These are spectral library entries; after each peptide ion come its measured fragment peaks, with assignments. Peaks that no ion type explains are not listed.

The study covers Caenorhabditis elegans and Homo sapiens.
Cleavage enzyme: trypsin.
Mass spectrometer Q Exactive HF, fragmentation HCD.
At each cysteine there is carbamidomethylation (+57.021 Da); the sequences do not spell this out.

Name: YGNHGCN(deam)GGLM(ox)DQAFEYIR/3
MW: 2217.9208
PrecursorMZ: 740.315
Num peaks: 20
175.1194 65 y1
288.2028 20 y2
347.1716 33 int QAF
391.1287 11 int M(ox)DQ
444.1987 13 a4
451.2675 38 y3
472.1947 12 b4
529.2195 11 b5
580.3113 41 y4
689.2485 13 b6
727.3796 100 y5
798.4156 94 y6
804.2739 18 b7
909.4467 35 y7-NH3
918.3107 51 b9
926.4752 36 y7
1003.4100 19 a10
1031.4022 42 b10
1041.5027 56 y8
1124.5348 15 y9-CH4SO
Confidence: confident, 99%